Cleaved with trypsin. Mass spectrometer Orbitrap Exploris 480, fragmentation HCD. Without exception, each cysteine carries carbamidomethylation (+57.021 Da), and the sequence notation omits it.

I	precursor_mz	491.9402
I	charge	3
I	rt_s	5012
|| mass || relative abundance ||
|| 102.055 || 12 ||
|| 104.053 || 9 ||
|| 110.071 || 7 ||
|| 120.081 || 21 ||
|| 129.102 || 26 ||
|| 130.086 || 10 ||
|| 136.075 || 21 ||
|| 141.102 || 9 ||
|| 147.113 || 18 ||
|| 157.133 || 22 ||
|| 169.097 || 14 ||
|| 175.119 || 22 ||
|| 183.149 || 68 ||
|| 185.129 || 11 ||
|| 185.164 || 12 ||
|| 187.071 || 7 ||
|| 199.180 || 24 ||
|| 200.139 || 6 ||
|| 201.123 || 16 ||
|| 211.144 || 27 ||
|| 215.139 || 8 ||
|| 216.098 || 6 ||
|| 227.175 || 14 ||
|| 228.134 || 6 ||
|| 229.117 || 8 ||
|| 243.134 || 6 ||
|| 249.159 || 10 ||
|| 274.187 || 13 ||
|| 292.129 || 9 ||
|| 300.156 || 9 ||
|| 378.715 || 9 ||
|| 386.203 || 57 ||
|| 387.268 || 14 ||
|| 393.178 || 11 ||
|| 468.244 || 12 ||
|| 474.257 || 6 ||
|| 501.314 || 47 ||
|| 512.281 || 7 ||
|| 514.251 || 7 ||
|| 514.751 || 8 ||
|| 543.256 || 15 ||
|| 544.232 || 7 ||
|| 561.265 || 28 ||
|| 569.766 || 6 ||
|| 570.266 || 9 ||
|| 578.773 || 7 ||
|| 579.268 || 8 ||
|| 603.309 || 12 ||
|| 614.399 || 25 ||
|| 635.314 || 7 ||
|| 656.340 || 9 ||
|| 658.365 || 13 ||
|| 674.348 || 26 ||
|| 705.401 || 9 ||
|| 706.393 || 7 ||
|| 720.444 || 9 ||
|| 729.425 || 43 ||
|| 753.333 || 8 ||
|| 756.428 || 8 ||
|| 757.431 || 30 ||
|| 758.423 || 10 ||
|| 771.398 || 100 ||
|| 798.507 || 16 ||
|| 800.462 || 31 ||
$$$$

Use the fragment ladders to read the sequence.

The neutral mass of the precursor (m/z 491.9402, 3+) is 1472.799 Da.

The y ions, taken from the C-terminus, build up from water plus a proton (19.018):
y1 175.119: +156.101 = R
y2 274.187: +99.068 = V
y3 387.268: +113.081 = L/I
y4 501.314: +114.046 = N
y5 614.399: +113.085 = L/I
y6 729.425: +115.026 = D
y7 800.462: +71.037 = A
Beyond the last y ion, up to the whole peptide (MH+): 673.34 = a stretch that the mass alone does not identify

Here is the b series, read from the N-terminus and starting from a proton (1.007):
b2 292.129: +291.122 = tentatively Q + Y, order unknown
b3 393.178: +101.049 = T
b5 561.265: +168.087 = tentatively A + P, order unknown
b6 674.348: +113.083 = L/I

The steps fix [291.122]T[168.087]LADLNLVR, where a mass stands for residues that they leave open. Mass does not tell L from I, so L stands for either.

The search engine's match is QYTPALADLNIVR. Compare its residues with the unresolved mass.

- QY: calculated 291.122, observed 291.122
- PA: calculated 168.090, observed 168.087
Whole peptide: calculated 1472.799 Da, measured 1472.799.

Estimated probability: 99%
Annotated peaks:
- Y immonium, 136.08
- y1, 175.12
- y2, 274.19
- b2, 292.13
- internal LAD, 300.16
- y3, 387.27
- b3, 393.18
- internal PALAD, 468.24
- y4, 501.31
- b5-H2O, 543.26
- b5, 561.27
- y5, 614.40
- b6-H2O, 656.34
- b6, 674.35
- y6, 729.43
- y7, 800.46